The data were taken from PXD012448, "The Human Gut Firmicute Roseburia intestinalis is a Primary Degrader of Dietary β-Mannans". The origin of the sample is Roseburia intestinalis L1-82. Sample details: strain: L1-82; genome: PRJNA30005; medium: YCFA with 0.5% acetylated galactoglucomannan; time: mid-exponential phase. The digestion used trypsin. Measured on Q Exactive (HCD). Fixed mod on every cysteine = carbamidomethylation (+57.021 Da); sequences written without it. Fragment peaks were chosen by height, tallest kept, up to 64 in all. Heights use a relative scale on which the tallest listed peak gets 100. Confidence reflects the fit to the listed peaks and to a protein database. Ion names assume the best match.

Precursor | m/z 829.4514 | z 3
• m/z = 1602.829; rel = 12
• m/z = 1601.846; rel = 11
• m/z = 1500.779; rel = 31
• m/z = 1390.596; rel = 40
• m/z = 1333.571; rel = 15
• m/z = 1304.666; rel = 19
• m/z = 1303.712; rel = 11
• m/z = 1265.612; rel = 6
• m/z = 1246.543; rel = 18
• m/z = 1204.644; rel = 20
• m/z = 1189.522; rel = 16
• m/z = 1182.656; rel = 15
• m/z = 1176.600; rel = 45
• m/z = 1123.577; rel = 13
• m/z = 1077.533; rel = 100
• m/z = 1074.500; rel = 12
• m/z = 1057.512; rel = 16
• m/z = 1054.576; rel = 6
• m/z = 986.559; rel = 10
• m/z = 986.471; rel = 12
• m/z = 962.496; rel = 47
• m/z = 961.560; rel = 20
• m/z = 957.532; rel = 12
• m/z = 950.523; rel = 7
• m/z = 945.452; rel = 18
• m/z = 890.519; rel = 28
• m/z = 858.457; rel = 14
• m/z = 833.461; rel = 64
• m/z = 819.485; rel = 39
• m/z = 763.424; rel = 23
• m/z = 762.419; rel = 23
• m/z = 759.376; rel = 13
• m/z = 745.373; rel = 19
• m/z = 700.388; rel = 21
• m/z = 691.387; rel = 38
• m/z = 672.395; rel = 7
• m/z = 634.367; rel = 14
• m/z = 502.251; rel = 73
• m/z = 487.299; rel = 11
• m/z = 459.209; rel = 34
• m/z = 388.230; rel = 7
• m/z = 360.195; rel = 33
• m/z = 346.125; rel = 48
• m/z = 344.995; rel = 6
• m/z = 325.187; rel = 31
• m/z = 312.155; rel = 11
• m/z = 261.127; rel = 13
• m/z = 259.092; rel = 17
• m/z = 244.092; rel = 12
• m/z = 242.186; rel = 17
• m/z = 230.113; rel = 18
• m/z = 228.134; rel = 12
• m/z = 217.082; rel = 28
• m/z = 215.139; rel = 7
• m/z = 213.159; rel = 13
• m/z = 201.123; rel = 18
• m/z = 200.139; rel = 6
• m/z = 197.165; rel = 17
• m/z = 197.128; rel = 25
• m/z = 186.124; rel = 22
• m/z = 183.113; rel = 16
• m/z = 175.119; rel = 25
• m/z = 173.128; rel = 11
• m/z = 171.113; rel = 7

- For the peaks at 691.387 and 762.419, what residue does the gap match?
  gap=71.032; residue=alanine (A); residue mass=71.037

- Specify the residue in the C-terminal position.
  R, that is, arginine.

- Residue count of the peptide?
  23 residues.

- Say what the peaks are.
  175.119 y1, 242.186 b2, 325.187 int. PVQ, 346.125 int. SEE, 388.230 y3, 459.209 int. ISEE, 487.299 y4, 634.367 y5, 672.395 a6, 691.387 y6, 700.388 b6, 762.419 y7, 833.461 y8, 950.523 y18^2, 962.496 y9, 986.559 b9, 1077.533 y10, 1176.600 y11, 1304.666 y12, 1500.779 y14

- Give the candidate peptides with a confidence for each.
  KISEEIGKTPVQVN(deam)EAAGFVVNR [firm, 99%]

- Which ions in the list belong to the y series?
  y1, y3, y4, y5, y6, y7, y8, y9, y10, y11, y12, y14 and y18.

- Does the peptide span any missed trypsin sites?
  The peptide has 2, after K1 and K8.

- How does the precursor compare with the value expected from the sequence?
  The deviation from the calculated m/z of 829.4465 is +5.9 ppm.